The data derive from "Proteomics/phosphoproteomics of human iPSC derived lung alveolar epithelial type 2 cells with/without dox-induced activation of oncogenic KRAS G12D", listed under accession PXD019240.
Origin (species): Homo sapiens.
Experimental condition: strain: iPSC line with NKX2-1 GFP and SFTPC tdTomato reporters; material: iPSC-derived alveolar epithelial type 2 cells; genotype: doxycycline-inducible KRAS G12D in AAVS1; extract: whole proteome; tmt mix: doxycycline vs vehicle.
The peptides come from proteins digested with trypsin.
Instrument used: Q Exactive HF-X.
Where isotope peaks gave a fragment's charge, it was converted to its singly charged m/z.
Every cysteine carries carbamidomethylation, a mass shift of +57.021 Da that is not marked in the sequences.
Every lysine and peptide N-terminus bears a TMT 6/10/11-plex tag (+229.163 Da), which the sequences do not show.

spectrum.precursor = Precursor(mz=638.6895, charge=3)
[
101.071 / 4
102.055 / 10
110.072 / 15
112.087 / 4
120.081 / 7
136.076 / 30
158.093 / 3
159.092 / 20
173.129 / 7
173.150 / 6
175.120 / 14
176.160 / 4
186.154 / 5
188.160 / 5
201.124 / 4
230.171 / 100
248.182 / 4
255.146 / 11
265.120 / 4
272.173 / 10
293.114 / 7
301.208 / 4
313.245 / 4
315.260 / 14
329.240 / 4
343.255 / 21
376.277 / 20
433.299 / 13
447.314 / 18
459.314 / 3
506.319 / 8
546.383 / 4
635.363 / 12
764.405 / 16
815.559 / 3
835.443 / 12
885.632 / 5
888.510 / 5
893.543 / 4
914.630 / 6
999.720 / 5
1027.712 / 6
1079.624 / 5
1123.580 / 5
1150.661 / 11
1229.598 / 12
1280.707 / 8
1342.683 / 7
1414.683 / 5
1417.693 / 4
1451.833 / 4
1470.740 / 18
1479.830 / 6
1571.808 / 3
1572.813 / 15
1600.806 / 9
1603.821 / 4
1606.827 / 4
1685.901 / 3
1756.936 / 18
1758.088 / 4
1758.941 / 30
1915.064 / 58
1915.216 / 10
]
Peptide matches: {"IYEEAWTKYPR": "confident"}
Mods: only the fixed ones; Mass error: +0.7 ppm; Backbone bonds with an ion: 9 of 10; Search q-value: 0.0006; From protein: N-alpha-acetyltransferase 15, NatA auxiliary subunit (NAA15, Q9BXJ9); Protein positions: 279-289; Taxon: Homo sapiens; Precursor neutral mass: 1913.047 Da; Order not shown by the fragments: T7-K8
Fragment matches: 102.055 [immonium E], 112.087 [immonium R-NH3], 136.076 [immonium Y], 158.093 [y1-NH3], 159.092 [immonium W], 175.120 [y1], 230.171 [whole tag], 255.146 [y2-NH3], 272.173 [y2], 315.260 [a1], 343.255 [b1], 506.319 [b2], 635.363 [b3], 764.405 [b4], 835.443 [b5], 893.543 [y5], 1079.624 [y6], 1150.661 [y7], 1451.833 [a8], 1479.830 [b8], 1571.808 [y10]